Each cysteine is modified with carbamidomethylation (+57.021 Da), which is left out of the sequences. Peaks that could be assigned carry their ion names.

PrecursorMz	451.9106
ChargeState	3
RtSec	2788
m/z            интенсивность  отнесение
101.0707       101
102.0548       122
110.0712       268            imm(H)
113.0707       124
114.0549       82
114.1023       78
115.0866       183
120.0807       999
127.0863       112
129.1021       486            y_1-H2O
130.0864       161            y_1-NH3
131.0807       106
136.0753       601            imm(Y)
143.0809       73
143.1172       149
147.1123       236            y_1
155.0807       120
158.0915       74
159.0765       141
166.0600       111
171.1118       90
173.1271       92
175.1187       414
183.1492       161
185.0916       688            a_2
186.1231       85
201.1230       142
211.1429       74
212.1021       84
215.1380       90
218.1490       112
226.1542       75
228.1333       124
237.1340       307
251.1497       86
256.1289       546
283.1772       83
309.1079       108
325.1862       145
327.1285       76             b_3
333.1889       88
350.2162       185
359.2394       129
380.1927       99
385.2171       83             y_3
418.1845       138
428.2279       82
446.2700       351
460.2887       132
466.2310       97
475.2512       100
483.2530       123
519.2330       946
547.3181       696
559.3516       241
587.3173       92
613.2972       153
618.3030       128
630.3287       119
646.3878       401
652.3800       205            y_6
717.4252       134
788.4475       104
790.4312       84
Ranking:
  DPNVLYGPLHTK - very low, 30%
  other - medium, 70%
Observed mass: 1352.710 Da

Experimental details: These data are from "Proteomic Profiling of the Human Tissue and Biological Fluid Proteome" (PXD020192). Sample: Homo sapiens. Digestion: trypsin. The instrument was Q Exactive HF, and the fragmentation method was HCD.